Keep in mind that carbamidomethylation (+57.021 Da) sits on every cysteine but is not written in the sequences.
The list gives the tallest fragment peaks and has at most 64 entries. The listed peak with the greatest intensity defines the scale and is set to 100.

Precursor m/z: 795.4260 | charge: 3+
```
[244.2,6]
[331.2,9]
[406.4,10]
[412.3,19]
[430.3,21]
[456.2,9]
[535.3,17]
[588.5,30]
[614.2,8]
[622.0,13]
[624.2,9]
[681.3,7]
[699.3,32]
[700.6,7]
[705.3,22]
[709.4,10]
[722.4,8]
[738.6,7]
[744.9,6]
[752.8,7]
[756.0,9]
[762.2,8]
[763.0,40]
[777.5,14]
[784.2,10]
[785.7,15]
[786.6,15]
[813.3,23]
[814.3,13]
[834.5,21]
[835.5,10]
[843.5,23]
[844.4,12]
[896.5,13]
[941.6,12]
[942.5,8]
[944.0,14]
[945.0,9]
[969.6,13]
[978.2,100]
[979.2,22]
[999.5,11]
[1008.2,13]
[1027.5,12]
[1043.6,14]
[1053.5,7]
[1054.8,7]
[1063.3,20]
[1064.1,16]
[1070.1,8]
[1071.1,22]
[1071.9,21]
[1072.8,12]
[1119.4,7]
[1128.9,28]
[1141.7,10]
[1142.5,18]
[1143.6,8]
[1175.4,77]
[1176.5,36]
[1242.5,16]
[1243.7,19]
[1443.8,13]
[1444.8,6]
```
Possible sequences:
1. KLQQGNQVFVTAEKNPGDVSPK (0.99)
Calculated monoisotopic mass: 2383.2496 Da
Precursor mass error: +2.8 ppm
Share of listed intensity explained: 51%
Bond coverage: 13 of 21
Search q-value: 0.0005
Residues whose order the peaks leave open: L2-Q3, G5-V8, A12-E13, P16-D18, P21-K22
Ion assignments: 244.2 -> y_2, 331.2 -> y_3, 430.3 -> y_4, 622.0 -> y_12++, 681.3 -> y_7-H2O, 699.3 -> y_7, 722.4 -> b_13++, 744.9 -> y_14++, 752.8 -> y_21+++, 777.5 -> b_14-H2O++, 786.6 -> b_14++, 813.3 -> y_8, 814.3 -> y_8 13C, 834.5 -> b_15-H2O++, 843.5 -> b_15++, 896.5 -> b_8, 941.6 -> y_9, 942.5 -> y_9 13C, 944.0 -> y_18++, 978.2 -> b_18++, 1008.2 -> y_19++, 1027.5 -> b_19++, 1043.6 -> b_9, 1053.5 -> y_10-NH3, 1071.1 -> b_20++, 1128.9 -> y_21++, 1142.5 -> b_10, 1143.6 -> b_10 13C, 1242.5 -> y_12, 1243.7 -> b_11, 1443.8 -> b_13, 1444.8 -> b_13 13C

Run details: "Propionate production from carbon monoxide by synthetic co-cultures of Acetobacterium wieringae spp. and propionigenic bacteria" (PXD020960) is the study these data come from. The study's record names Acetobacterium wieringae and Anaerotignum neopropionicum DSM 3847. Recorded for this sample: strain: Acetobacterium wieringae strain JM + Anaerotignum neopropionicum DSM 3847; material: cell pellet; treatment: carbon monoxide with 20 mM acetate; medium: basal medium with 1 mM formate, 0.1 g/L yeast extract, 20 mM acetate, CO/N2/CO2 (50:30:20) headspace; time: day 15; extract: SDS lysate, in-gel trypsin digest; fraction: gel slice 3. Digestion was done with trypsin. Fragment spectra were generated by CID and measured on LTQ Orbitrap. Expect fragment mass errors of up to 0.5 m/z.